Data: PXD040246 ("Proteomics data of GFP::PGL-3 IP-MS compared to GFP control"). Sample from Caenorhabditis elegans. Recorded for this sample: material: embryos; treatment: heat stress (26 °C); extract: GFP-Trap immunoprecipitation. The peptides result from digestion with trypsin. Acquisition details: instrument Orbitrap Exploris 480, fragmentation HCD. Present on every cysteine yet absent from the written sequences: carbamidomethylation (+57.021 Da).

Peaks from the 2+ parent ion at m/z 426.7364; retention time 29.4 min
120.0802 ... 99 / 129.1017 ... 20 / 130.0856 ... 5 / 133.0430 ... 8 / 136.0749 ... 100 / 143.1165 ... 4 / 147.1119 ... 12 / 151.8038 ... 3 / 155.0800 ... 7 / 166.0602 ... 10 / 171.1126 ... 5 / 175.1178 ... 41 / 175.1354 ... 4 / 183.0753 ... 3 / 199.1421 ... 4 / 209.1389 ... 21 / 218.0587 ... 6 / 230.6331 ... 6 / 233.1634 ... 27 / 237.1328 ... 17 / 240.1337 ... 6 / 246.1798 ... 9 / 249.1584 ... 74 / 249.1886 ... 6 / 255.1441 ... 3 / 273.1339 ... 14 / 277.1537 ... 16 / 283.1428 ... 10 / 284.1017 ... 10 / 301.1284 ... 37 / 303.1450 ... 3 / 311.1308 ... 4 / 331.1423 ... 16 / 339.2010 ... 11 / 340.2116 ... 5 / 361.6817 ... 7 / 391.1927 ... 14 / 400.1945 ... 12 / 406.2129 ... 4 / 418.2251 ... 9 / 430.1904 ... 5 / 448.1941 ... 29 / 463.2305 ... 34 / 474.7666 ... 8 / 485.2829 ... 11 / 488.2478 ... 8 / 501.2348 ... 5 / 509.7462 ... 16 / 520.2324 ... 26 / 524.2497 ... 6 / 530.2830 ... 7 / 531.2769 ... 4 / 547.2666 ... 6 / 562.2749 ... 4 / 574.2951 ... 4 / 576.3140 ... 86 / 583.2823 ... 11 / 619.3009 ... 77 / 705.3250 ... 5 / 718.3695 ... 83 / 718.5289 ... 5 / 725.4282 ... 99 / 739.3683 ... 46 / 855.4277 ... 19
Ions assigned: 147.1119 [y(1) +K] | 246.1798 [y(2) +V] | 406.2129 [y(3) +C] | 463.2305 [y(4) +G] | 576.3140 [y(5) +L] | 277.1537 [b(2) +LY] | 129.1017 [y(1)-H2O] | 130.0856 [y(1)-NH3] | 361.6817 [y(6)-NH3++] | 249.1584 [a(2)] | 418.2251 [parent-NH3++] | 331.1423 [int(LGC)] | 133.0430 [immonium C(cam)] | 136.0749 [immonium Y]
ID: LYLGCVK, 99%
Modifications: only the fixed ones; Monoisotopic mass: 851.4575 Da; Precursor mass error: +0.9 ppm; Intensity explained: 31%; Cleavages seen: 5 of 6; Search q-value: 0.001; Source protein: TPR_REGION domain-containing protein (ttc-37, Q9BKR2); Protein positions: 1007-1013